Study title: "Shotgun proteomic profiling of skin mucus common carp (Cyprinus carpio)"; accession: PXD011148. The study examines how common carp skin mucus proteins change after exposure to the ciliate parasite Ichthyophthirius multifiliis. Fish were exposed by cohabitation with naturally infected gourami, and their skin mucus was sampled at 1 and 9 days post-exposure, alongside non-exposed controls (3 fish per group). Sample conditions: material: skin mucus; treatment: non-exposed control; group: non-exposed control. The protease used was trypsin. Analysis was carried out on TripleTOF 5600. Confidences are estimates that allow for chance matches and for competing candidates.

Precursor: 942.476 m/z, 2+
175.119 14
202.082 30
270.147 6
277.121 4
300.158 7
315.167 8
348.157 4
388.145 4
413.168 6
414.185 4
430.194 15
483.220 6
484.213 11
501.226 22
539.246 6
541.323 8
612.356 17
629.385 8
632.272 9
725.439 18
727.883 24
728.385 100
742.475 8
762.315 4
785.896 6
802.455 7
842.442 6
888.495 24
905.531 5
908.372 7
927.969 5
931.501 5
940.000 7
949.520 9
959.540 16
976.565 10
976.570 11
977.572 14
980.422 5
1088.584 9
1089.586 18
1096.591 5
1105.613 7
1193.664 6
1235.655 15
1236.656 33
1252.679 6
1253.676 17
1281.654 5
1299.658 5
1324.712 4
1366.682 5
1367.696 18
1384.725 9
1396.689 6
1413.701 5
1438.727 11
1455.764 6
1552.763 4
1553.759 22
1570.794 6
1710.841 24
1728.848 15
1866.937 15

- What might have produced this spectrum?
  SNIDAMFEAYIANLRR (confident, 99%)

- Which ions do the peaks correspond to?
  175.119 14 y1
202.082 30 b2
270.147 6 n/a
277.121 4 int FE
300.158 7 int IDA
315.167 8 b3
348.157 4 int FEA
388.145 4 n/a
413.168 6 b4-NH3
414.185 4 n/a
430.194 15 b4
483.220 6 b5-H2O
484.213 11 n/a
501.226 22 b5
539.246 6 n/a
541.323 8 y4-NH3
612.356 17 y5-NH3
629.385 8 y5
632.272 9 b6
725.439 18 y6-NH3
727.883 24 y12^2+
728.385 100 n/a
742.475 8 y6
762.315 4 b7-NH3
785.896 6 n/a
802.455 7 n/a
842.442 6 n/a
888.495 24 n/a
905.531 5 y7
908.372 7 n/a
927.969 5 n/a
931.501 5 n/a
940.000 7 n/a
949.520 9 n/a
959.540 16 y8-NH3
976.565 10 n/a
976.570 11 y8
977.572 14 n/a
980.422 5 n/a
1088.584 9 y9-NH3
1089.586 18 n/a
1096.591 5 n/a
1105.613 7 y9
1193.664 6 n/a
1235.655 15 y10-NH3
1236.656 33 n/a
1252.679 6 y10
1253.676 17 n/a
1281.654 5 n/a
1299.658 5 n/a
1324.712 4 n/a
1366.682 5 n/a
1367.696 18 n/a
1384.725 9 n/a
1396.689 6 n/a
1413.701 5 n/a
1438.727 11 n/a
1455.764 6 n/a
1552.763 4 y13-NH3
1553.759 22 n/a
1570.794 6 n/a
1710.841 24 n/a
1728.848 15 n/a
1866.937 15 n/a

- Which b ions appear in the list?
  b2, b3, b4, b5 and b6.

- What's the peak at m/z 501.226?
  mz=501.226; ion=b5; description=the first 5 residues (SNIDA), charge 1+